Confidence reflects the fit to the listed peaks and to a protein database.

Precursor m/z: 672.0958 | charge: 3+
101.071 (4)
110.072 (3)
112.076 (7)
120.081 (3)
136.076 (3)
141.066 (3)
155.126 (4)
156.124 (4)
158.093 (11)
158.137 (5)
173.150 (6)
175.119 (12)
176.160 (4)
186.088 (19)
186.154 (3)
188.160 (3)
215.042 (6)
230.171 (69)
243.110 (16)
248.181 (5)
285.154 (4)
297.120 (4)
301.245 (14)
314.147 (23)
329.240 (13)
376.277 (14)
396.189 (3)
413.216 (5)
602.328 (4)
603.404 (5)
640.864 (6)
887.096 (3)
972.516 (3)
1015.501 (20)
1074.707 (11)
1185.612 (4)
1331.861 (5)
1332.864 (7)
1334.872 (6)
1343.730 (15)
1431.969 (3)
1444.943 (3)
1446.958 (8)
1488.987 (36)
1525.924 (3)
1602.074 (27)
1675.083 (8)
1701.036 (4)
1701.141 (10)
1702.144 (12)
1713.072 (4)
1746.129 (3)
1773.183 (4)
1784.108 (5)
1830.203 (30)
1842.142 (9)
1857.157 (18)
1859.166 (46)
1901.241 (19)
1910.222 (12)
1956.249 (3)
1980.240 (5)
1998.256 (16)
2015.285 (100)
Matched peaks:
  230.171 tag ion
  1488.987 y8
  1602.074 y9
  314.147 b4
  186.088 b2
  243.110 b3
  376.277 y1
  1702.144 y10 M+1
  1074.707 y6
  158.093 a2
  1701.141 y10
  413.216 b5
  603.404 y3
  297.120 b4-NH3
  1431.969 y7
  1525.924 b12
  396.189 b5-NH3
Interpretation: NAGAVIGK[TMT6plex]GGK[TMT6plex]NIK[TMT6plex], probability 99%
PTMs: a TMT 6/10/11-plex tag on K8, a TMT 6/10/11-plex tag on K11 and a TMT 6/10/11-plex tag on K14; Molecular formula: C81[13C]12H163N22[15N]3O23; Monoisotopic mass: 2013.2667 Da; Mass error: -0.6 ppm; Share of listed intensity explained: 36%; Bonds covered: 10 of 13; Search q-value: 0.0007; Protein: Heterogeneous nuclear ribonucleoprotein K (HNRNPK, P61978); Location: 53-66; Measured neutral mass: 2013.266 Da; Order taken from the database: N1-A2, G9-K11

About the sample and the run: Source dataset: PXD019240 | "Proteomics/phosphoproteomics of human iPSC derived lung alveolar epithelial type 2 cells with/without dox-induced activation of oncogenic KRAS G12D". Organism of origin: Homo sapiens. Sample details: strain: iPSC line with NKX2-1 GFP and SFTPC tdTomato reporters; material: iPSC-derived alveolar epithelial type 2 cells; genotype: doxycycline-inducible KRAS G12D in AAVS1; extract: whole proteome; tmt mix: doxycycline vs vehicle. The proteins were cleaved with trypsin. The spectra were recorded on Q Exactive HF-X. Note that fragments of known charge are reported as if singly charged.